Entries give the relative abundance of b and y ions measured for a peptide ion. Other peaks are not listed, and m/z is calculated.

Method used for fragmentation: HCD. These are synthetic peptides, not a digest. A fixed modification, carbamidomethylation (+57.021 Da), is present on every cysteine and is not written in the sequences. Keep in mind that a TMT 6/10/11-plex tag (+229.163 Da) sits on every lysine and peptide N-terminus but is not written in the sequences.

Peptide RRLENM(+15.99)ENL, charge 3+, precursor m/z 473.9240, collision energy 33
132.102   40 y1+, 246.145   9 y2+, 271.690   4 b2++
392.753   18 b4++, 449.775   16 b5++, 523.292   15 b6++
587.814   55 b7++, 644.835   100 b8++

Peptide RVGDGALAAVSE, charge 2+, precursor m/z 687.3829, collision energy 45
148.060   29 y1+, 235.092   39 y2+, 393.227   31 b6++
449.769   75 b7++, 485.288   100 b8++, 520.806   30 b9++
657.388   28 b4+, 714.410   3 b5+, 785.447   23 b6+
898.531   19 b7+, 969.568   22 b8+, 1040.605   15 b9+

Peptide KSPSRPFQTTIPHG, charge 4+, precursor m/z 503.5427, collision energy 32
213.098   11 y2+, 294.218   2 b1++, 310.151   17 y3+
337.734   3 b2++, 338.887   2 b5+++, 420.261   2 b7+++
429.776   2 b4++, 462.947   4 b8+++, 496.629   15 b9+++
507.827   2 b5++, 530.312   100 b10+++, 568.007   74 b11+++
600.357   1 b12+++, 625.330   2 y6+, 669.352   1 y12++
744.440   4 b9++, 794.964   23 b10++, 851.506   2 b11++

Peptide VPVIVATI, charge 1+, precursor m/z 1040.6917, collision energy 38
233.150   3 y2+, 329.239   100 b1+, 426.291   13 b2+
525.360   39 b3+, 638.444   29 b4+, 737.512   12 b5+
808.549   5 b6+, 909.597   1 b7+

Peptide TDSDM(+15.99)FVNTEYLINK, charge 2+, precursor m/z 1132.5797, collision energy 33
331.218   19 b1+, 376.276   48 y1+, 446.245   74 b2+
490.319   91 y2+, 533.277   9 b3+, 603.403   50 y3+
648.304   100 b4+, 716.487   29 y4+, 795.339   12 b5+
879.550   31 y5+, 942.408   16 b6+, 1008.593   18 y6+
1041.476   19 b7+, 1109.640   15 y7+, 1155.519   5 b8+
1223.683   29 y8+, 1322.752   13 y9+, 1385.609   5 b10+
1469.820   6 y10+, 1548.673   5 b11+, 1616.856   4 y11+
1661.757   3 b12+

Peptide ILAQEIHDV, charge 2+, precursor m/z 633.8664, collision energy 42
233.113   4 y2+, 343.254   51 b1+, 370.172   33 y3+
456.338   53 b2+, 483.256   2 y4+, 517.813   2 b7++
527.375   65 b3+, 575.327   2 b8++, 655.434   70 b4+
784.477   100 b5+, 897.561   13 b6+

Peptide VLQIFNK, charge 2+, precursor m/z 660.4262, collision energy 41
329.239   76 b1+, 376.276   40 y1+, 442.323   100 b2+
490.319   28 y2+, 570.381   90 b3+, 637.387   48 y3+
683.465   31 b4+, 750.471   25 y4+, 830.534   9 b5+
878.530   9 y5+, 991.614   16 y6+

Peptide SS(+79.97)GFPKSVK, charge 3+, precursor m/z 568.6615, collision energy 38
317.202   15 b1+, 376.276   28 y1+, 460.321   2 y4++
475.344   6 y2+, 484.201   6 b2+, 508.847   100 y5++
571.804   3 b6++, 582.381   11 y6++, 610.892   55 y7++
688.290   10 b4+, 694.391   2 y8++, 1016.687   3 y5+

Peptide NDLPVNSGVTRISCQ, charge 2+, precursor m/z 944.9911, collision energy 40
147.076   3 y1+, 307.107   4 y2+, 344.213   16 b1+
394.139   1 y3+, 459.240   100 b2+, 572.324   22 b3+
663.324   2 y5+, 669.377   5 b4+, 764.372   2 y6+
768.445   5 b5+, 882.488   4 b6+, 920.462   2 y8+
969.520   1 b7+, 1007.494   3 y9+, 1026.542   4 b8+
1121.537   3 y10+, 1220.605   2 y11+, 1226.658   1 b10+
1317.658   13 y12+, 1430.742   8 y13+